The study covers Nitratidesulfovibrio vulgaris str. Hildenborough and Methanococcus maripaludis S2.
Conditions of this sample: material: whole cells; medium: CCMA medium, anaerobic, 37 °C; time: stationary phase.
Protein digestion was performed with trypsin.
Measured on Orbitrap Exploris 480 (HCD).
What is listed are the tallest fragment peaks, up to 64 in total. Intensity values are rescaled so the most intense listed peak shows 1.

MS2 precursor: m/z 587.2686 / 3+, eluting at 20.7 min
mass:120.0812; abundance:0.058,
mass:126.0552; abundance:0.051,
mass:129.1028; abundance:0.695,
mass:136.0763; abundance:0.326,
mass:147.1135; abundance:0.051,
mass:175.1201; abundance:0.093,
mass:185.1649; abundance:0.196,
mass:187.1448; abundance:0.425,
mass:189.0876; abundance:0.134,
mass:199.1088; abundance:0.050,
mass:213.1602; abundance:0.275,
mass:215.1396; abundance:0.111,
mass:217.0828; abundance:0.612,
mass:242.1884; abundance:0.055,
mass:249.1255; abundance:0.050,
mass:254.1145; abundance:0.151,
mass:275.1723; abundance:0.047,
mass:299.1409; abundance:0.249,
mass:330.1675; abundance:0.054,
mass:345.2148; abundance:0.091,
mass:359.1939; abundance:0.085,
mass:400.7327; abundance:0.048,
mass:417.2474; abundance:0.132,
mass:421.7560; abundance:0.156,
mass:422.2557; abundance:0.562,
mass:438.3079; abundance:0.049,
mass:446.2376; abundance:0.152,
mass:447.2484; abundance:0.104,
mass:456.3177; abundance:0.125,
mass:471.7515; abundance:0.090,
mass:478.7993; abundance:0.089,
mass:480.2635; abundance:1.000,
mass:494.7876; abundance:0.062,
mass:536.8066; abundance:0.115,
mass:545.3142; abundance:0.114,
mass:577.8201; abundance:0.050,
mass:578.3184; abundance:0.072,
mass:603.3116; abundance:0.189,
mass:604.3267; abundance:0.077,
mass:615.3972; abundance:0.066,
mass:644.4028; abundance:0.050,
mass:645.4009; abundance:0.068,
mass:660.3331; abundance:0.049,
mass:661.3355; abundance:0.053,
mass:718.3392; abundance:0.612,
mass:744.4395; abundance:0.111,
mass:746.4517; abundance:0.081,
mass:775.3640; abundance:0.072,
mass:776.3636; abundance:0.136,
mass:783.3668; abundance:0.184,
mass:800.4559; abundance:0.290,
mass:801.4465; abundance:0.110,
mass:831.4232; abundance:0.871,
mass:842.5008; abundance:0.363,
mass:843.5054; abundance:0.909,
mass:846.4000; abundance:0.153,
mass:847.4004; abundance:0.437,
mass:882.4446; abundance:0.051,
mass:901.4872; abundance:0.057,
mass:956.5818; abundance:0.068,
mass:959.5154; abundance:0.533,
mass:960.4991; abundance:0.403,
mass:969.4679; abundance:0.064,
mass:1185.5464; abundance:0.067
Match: YYFTSESVTEGHPDK, 0.90
Mods: none | Molecular formula: C79H110N18O28 | Theoretical neutral mass: 1758.7737 Da | Mass error: +5.8 ppm | Matched intensity: 14% | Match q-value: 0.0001 | Protein: S-adenosylmethionine synthase (metK, Q729A3) | Position in protein: 8-22 | Order not shown by the fragments: Y1-T4, S5-E6, S7-V8, T9-H12, P13-D14
Matched peaks:
imm F: 120.0812
y1-18: 129.1028
imm Y: 136.0763
y1: 147.1135
a2: 299.1409
y3: 359.1939
y7: 783.3668
y9: 969.4679
y11: 1185.5464
Probable second peptide in the scan: TLKLDADLER (2+, m/z 587.33): y1 175.1201, b2 215.1396, y3 417.2474, b4 456.3177, y5 603.3116, y6 718.3392, y7 831.4232, y8 959.5154